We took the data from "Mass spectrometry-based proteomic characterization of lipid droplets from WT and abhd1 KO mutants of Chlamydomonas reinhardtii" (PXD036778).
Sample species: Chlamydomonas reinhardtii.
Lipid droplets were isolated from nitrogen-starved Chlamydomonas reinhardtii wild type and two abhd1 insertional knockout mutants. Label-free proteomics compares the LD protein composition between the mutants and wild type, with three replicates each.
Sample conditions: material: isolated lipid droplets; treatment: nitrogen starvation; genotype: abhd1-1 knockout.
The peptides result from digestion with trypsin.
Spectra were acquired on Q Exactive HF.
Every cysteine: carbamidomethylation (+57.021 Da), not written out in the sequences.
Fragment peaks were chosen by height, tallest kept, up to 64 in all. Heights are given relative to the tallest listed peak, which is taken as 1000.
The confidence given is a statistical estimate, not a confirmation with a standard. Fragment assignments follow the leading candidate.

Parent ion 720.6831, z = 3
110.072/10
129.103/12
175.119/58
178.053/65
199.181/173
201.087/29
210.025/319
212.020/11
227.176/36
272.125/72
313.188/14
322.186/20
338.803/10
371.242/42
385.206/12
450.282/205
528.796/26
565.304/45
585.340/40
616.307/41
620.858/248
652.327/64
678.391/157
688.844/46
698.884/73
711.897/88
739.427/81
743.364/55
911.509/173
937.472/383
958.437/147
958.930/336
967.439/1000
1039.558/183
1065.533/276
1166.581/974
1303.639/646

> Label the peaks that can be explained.
y1 +R = 175.12 | y2 +F = 322.19 | y3 +K = 450.28 | y4 +D = 565.30 | y5 +I = 678.39 | y8 +GSD = 937.47 | y9 +Q = 1065.53 | y10 +T = 1166.58 | y11 +H = 1303.64 | y11^2 = 652.33 | y17^2 = 967.44 | b2 +II = 227.18 | y13-NH3^2 = 743.36 | y17-H2O^2 = 958.44 | y17-NH3^2 = 958.93 | a2 = 199.18 | imm H = 110.07

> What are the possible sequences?
IISDNDQAHTQGSDIDKFR (prob. 0.99)

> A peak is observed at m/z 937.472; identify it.
That peak, m/z 937.472, is y8: the last 8 residues (GSDIDKFR), charge 1+.

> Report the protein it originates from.
Mitochondrial cardiolipin hydrolase (CHLREDRAFT_190403, A8IW99), residues 135 to 153.

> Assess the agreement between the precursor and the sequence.
Calculation gives m/z 720.6821, hence an error of +1.5 ppm.